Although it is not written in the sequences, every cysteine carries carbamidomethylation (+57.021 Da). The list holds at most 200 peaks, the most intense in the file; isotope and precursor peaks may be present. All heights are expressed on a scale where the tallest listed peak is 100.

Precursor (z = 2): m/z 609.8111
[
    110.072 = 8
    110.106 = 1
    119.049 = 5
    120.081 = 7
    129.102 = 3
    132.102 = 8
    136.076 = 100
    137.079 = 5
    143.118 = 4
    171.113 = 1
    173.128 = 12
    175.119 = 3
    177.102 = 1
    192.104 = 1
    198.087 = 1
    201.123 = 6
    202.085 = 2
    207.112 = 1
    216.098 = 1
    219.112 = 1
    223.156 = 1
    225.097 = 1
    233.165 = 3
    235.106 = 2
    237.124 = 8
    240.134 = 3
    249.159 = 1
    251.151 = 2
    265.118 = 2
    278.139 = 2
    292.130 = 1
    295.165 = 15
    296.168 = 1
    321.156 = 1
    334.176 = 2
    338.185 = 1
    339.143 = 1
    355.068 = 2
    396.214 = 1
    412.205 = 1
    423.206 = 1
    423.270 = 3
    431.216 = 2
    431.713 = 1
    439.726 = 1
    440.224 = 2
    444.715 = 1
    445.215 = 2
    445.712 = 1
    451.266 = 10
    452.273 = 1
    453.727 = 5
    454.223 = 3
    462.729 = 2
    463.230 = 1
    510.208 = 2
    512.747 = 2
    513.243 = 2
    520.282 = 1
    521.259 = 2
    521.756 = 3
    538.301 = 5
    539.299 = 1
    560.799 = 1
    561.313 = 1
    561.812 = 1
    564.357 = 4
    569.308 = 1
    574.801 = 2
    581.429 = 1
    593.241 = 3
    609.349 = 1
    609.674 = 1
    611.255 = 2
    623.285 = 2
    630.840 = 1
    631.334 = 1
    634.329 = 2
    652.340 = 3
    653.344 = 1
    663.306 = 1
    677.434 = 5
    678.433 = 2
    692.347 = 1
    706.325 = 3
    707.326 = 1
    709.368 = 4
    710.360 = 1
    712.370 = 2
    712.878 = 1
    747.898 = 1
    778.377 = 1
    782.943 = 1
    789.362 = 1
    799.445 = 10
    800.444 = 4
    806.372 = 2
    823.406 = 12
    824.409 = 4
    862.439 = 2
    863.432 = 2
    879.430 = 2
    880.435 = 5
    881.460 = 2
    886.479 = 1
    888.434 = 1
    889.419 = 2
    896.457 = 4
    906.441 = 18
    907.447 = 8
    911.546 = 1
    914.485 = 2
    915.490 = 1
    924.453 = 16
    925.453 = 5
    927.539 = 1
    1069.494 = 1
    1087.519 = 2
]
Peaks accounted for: 132.10 [y1 +L], 295.17 [y2 +Y], 396.21 [y3 +T], 201.12 [b2 +SL], 451.27 [b4 +LH], 538.30 [b5 +S], 652.34 [b6 +N], 709.37 [b7 +G], 823.41 [b8 +N], 412.21 [b8 2+], 924.45 [b9 +T], 462.73 [b9 2+], 1087.52 [b10 +Y], 663.31 [y6-H2O], 520.28 [b5-H2O], 634.33 [b6-H2O], 806.37 [b8-NH3], 906.44 [b9-H2O], 453.73 [b9-H2O 2+], 173.13 [a2], 423.27 [a4], 896.46 [a9], 198.09 [internal-NT-H2O], 216.10 [internal-NT], 223.16 [internal-LH-CO], 225.10 [internal-HS], 237.12 [internal-TY-CO], 251.15 [internal-LH], 265.12 [internal-TY], 338.19 [internal-LHS], 339.14 [internal-HSN], 110.07 [immonium H], 136.08 [immonium Y], 137.08 [immonium Y isotope], 296.17 [y2 isotope], 452.27 [b4 isotope], 463.23 [b9 2+ isotope], 539.30 [b5 isotope], 653.34 [b6 isotope], 824.41 [b8 isotope], 907.45 [b9-H2O isotope], 925.45 [b9 isotope]
Call: SLLHSNGNTYL (99%)
Elemental formula: C53H83N15O18
Calculated monoisotopic mass: 1217.6041 Da
Matched intensity: 66%
Backbone bonds with an ion: 8 of 10
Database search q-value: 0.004
Measured neutral mass: 1217.608 Da
Cleavage: one end was not made by the enzyme
Order taken from the database: S1-L2, L3-H4

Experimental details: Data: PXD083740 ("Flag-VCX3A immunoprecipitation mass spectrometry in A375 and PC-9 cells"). Organism(s): Homo sapiens. Protein cleavage by trypsin. Setup: Q Exactive HF, HCD.